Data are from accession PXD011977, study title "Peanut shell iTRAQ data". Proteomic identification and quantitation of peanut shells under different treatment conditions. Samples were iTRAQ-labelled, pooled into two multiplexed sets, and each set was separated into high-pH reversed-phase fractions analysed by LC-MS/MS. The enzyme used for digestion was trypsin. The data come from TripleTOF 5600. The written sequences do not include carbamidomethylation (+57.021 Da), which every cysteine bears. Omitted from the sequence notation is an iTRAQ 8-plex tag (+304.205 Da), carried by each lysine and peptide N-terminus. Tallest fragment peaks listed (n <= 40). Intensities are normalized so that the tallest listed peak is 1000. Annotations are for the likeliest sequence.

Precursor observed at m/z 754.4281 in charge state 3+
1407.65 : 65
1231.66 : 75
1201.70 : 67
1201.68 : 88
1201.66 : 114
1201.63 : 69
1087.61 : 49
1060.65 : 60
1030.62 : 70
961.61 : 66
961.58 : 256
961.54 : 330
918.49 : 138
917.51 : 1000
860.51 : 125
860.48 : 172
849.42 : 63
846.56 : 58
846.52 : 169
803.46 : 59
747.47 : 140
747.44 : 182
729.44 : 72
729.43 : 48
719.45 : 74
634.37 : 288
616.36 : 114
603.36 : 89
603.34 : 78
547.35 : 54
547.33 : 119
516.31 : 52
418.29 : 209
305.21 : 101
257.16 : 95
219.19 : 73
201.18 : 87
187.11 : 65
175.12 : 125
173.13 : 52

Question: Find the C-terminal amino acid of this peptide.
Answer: Arginine (R).

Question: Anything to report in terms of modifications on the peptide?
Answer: Nope.

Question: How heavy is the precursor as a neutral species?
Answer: A neutral mass of 2260.262 Da follows from (m/z − 1.00728) × 3.

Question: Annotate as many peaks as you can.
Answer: 175.12 -> y1+ +R, 516.31 -> y4+ +EIV, 603.34 -> y5+ +S, 803.46 -> y7+ +SL, 860.48 -> y8+ +G, 917.51 -> y9+ +G, 1087.61 -> y11+ +GL, 1201.66 -> y13+ +GG, 418.29 -> b1+ +I, 547.33 -> b2+ +E, 634.37 -> b3+ +S, 747.44 -> b4+ +L, 846.52 -> b5+ +V, 961.54 -> b6+ +D, 1231.66 -> b10+, 257.16 -> y2-NH3+, 616.36 -> b3-H2O+, 729.44 -> b4-H2O+, 719.45 -> a4+

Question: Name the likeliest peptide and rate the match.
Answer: IESLVDVGGGLGGSLSEIVR (prob. 99%)

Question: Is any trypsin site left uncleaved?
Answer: Count: 0.

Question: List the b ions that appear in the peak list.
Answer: b1, b2, b3, b4, b5, b6 and b10.

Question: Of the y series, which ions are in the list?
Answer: y1, y4, y5, y7, y8, y9, y11 and y13.